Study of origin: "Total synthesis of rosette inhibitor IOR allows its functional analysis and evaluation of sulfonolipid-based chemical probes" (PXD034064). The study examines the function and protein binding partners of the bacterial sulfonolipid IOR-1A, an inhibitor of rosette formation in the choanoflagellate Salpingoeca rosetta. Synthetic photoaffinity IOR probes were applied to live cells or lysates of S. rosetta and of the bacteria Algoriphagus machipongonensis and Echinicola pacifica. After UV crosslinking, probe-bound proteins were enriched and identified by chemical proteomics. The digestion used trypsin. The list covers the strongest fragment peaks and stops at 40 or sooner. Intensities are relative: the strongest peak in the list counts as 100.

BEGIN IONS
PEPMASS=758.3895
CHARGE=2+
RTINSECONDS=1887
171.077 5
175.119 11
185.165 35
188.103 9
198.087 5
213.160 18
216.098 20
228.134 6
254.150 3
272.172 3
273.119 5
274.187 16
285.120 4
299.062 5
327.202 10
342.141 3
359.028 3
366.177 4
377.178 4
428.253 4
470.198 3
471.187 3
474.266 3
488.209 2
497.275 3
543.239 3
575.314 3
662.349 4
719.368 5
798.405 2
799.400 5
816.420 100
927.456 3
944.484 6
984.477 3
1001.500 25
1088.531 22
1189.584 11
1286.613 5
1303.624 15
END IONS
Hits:
- VINTSGQPGSTAEVR (confidence 99%)
Formula: C62H106N20O24 | Calculated monoisotopic mass: 1514.7689 Da | Precursor mass error: -2.9 ppm | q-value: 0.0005 | Protein match: SusC/RagA family TonB-linked outer membrane protein (GCM10007049_36030, A0A918QAR9) | Residues: 150-164 | Measured neutral mass: 1514.764 Da
Labelled peaks: 175.119 = y1+, 185.165 = a2+, 188.103 = int. NT-CO, 198.087 = int. NT-H2O, 213.160 = b2+, 216.098 = int. NT, 228.134 = int. IN, 273.119 = int. SGQ, 274.187 = y2+, 327.202 = b3+, 428.253 = b4+, 474.266 = y4+, 497.275 = b5-H2O+, 543.239 = int. PGSTAE, 575.314 = y5+, 662.349 = y6+, 719.368 = y7+, 798.405 = y8-H2O+, 799.400 = y8-NH3+, 816.420 = y8+, 927.456 = y9-NH3+, 944.484 = y9+, 984.477 = y10-NH3+, 1001.500 = y10+, 1088.531 = y11+, 1189.584 = y12+, 1303.624 = y13+